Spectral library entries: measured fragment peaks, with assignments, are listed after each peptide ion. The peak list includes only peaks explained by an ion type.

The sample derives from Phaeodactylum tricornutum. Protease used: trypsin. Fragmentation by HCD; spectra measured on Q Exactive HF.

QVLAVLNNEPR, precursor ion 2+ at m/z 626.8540
1) 101.071 0.15 a1
2) 175.119 0.23 y1
3) 200.140 1.00 a2
4) 210.124 0.48 b2-H2O
5) 228.134 0.25 b2
6) 255.145 0.37 y2-NH3
7) 272.172 0.92 y2
8) 324.193 0.51 b3-NH3
9) 742.390 0.79 y6
10) 841.447 0.52 y7
11) 912.482 0.72 y8
12) 1025.575 0.88 y9
Probability correct: 99%

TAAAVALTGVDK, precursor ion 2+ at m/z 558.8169
1) 115.087 0.07 internal AA-CO
2) 129.102 0.25 y1-H2O
3) 130.086 0.12 y1-NH3
4) 143.082 0.11 internal AA
5) 143.118 0.07 internal AV-CO
6) 145.097 1.00 a2
7) 147.113 0.19 y1
8) 157.133 0.18 internal AL-CO
9) 171.113 0.10 internal AV
10) 173.092 0.93 b2
11) 185.129 0.08 internal AL
12) 214.118 0.09 internal AAA
13) 226.119 0.13 b3-H2O
14) 242.150 0.13 internal AAV
15) 244.129 0.63 b3
16) 262.140 0.24 y2
17) 297.155 0.07 b4-H2O
18) 313.186 0.09 internal AAAV
19) 315.166 0.20 b4
20) 343.197 0.08 y3-H2O
21) 373.172 0.11 internal TGVD
22) 418.231 0.23 y4
23) 519.277 0.29 y5
24) 632.360 0.25 y6
25) 703.397 0.46 y7
26) 802.465 0.19 y8
27) 873.504 0.17 y9
28) 944.542 0.19 y10
Probability correct: 99%

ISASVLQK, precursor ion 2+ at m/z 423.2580
1) 129.102 1.00 y1-H2O
2) 130.086 0.47 y1-NH3
3) 147.113 0.51 y1
4) 173.128 0.54 a2
5) 183.112 0.10 b2-H2O
6) 201.123 0.22 b2
7) 258.143 0.39 y2-NH3
8) 275.172 0.20 y2
9) 371.232 0.12 y3-NH3
10) 388.254 0.29 y3
11) 574.358 0.34 y5
12) 732.416 0.33 y7
Probability correct: 99%

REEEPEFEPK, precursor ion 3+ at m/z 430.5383
1) 102.055 0.50 immonium E
2) 120.081 0.77 immonium F
3) 129.102 0.76 y1-H2O
4) 130.086 0.34 y1-NH3
5) 147.113 0.54 y1
6) 199.107 0.15 internal EP-CO
7) 226.155 0.19 y2-H2O
8) 227.103 0.22 internal EP
9) 244.165 1.00 y2
10) 286.151 0.31 b2
11) 355.198 0.21 y3-H2O
12) 387.198 0.31 a3
13) 397.185 0.24 b3-H2O
14) 415.194 0.54 b3
15) 516.240 0.39 a4
16) 520.274 0.15 y4
17) 544.236 0.62 b4
Probability correct: 99%

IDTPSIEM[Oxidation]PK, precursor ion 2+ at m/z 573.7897
1) 102.055 0.20 immonium E
2) 129.102 1.00 y1-H2O
3) 130.086 0.26 y1-NH3
4) 147.113 0.45 y1
5) 201.123 0.52 a2
6) 229.118 0.85 b2
7) 244.165 0.32 y2
8) 327.203 0.15 y3-CH4SO
9) 391.203 0.14 y3
10) 409.211 0.26 y7²⁺
11) 520.244 0.21 y4
12) 656.360 0.19 y6-CH4SO
13) 720.359 0.36 y6
14) 817.412 0.25 y7
Probability correct: 99%